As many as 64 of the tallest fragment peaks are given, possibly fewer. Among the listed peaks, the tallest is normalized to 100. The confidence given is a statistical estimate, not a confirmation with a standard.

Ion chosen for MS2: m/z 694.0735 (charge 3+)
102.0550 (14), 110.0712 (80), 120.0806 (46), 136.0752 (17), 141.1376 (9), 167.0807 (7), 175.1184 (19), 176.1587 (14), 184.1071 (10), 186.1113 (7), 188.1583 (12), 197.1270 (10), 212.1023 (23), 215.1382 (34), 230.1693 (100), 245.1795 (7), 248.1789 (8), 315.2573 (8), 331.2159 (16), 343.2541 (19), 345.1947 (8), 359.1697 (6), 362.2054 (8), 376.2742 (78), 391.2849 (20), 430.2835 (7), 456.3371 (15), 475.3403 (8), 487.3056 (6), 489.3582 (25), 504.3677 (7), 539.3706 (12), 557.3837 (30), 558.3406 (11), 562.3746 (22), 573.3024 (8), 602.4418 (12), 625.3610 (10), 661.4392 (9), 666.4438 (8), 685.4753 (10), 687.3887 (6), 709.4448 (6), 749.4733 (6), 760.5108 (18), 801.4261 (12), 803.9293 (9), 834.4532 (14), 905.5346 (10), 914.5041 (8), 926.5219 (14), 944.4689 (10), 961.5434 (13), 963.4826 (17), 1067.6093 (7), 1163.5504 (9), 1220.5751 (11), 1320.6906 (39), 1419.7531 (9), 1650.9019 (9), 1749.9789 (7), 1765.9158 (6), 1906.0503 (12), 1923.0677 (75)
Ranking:
#1 [+229.1629]-TVGAENLVIGDVVSVK[+229.1629] + a sodium ion in place of a proton (+21.982 Da) (site open), 90%
Matched peaks: {"102.0550": "imm. E", "230.1693": "cleaved tag", "331.2159": "b1", "376.2742": "y1", "430.2835": "b2", "475.3403": "y2", "487.3056": "b3", "558.3406": "b4", "562.3746": "y3", "661.4392": "y4", "687.3887": "b5", "760.5108": "y5", "801.4261": "b6", "914.5041": "b7", "1067.6093": "y8", "1320.6906": "b11", "1419.7531": "b12", "1650.9019": "y14", "1749.9789": "y15"}

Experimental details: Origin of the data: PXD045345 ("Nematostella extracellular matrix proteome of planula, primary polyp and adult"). The sample material stems from Nematostella vectensis. The sample: material: decellularized mesoglea (extracellular matrix). Digestion was done with trypsin. Tandem mass spectra were obtained on Q Exactive.